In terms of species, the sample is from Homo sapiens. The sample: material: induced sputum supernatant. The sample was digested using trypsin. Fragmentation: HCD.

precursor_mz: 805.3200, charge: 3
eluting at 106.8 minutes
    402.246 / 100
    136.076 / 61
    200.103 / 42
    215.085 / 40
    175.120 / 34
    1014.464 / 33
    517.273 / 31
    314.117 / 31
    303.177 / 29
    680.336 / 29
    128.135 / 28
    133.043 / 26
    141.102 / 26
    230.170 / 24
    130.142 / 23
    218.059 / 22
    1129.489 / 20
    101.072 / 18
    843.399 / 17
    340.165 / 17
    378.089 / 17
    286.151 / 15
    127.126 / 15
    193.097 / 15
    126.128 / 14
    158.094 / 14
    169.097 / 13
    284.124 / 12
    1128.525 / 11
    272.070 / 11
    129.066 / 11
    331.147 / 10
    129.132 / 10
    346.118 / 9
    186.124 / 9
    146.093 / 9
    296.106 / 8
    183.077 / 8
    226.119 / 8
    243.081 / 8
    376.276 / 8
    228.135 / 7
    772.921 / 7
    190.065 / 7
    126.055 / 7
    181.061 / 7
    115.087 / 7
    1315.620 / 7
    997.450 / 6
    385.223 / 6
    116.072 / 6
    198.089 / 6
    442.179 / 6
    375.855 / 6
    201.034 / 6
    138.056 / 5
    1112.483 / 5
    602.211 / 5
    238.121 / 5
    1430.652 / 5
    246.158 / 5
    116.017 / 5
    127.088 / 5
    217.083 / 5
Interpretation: [Carbamyl]-C[Carbamidomethyl]VAQC[Carbamidomethyl]GC[Carbamidomethyl]YDKDGNYYDVGAR [toss-up, 55%] or C[Carbamidomethyl]VAQC[Carbamidomethyl]GC[Carbamidomethyl]YDK[Carbamyl]DGNYYDVGAR [long shot, 35%]
Localization is not certain.
Protein: Mucin-5B (MUC5B, Q9HC84)
Residues: 1214-1233
Taxon: Homo sapiens
Fragment matches for the leading candidate: {"immonium Q": 101.072, "immonium C(cam)": 133.043, "immonium Y": 136.076, "y(1)-NH3": 158.094, "y(1)": 175.120, "internal VGA": 228.135, "y(2)": 246.158, "y(3)-NH3": 286.151, "y(3)": 303.177, "internal QC[Carbamidomethyl]G": 346.118, "internal C[Carbamidomethyl]GC[Carbamidomethyl]": 378.089, "y(4)-NH3": 385.223, "y(4)": 402.246, "y(5)": 517.273, "y(6)": 680.336, "y(7)": 843.399, "y(9)": 1014.464, "y(10)": 1129.489}